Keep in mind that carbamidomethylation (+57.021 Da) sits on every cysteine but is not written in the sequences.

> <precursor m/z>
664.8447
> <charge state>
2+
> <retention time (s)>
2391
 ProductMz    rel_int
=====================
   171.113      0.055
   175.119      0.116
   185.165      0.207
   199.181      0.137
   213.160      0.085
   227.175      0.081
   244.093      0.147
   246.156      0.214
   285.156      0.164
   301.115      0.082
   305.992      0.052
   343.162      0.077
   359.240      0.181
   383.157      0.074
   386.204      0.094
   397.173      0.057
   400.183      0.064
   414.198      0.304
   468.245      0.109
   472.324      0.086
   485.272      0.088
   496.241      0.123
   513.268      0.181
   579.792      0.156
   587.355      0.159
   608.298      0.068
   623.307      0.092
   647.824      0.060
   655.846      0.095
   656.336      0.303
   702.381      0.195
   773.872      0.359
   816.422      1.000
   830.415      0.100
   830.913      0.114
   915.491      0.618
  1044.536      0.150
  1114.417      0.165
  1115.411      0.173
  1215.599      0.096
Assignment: LGNEVNDDILAR (99%)
PTMs: none; Elemental formula: C55H93N17O21; Theoretical neutral mass: 1327.6732 Da; Precursor error: +1.2 ppm; Bond coverage: 11 of 11; From protein: RNA-binding protein 42 (RBM42, Q9BTD8); Species: Homo sapiens; Precursor neutral mass: 1327.675 Da; Order not shown by the fragments: none
Marked peaks: 816.422 = y7 | 915.491 = y8 | 414.198 = b4 | 656.336 = precursor-NH3^2+ | 246.156 = y2 | 702.381 = y6 | 359.240 = y3 | 513.268 = b5 | 285.156 = b3 | 587.355 = y5 | 579.792 = y10^2+ | 1044.536 = y9 | 244.093 = internal-NE | 199.181 = internal-IL-CO | 496.241 = b5-NH3 | 175.119 = y1 | 1215.599 = y11 | 655.846 = precursor-H2O^2+ | 386.204 = a4 | 485.272 = a5 | 472.324 = y4 | 301.115 = internal-GNE | 227.175 = internal-IL | 343.162 = internal-NEV | 608.298 = y11^2+ | 400.183 = internal-GNEV | 397.173 = b4-NH3 | 171.113 = b2

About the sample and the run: Derived from Homo sapiens. Fragmented by HCD.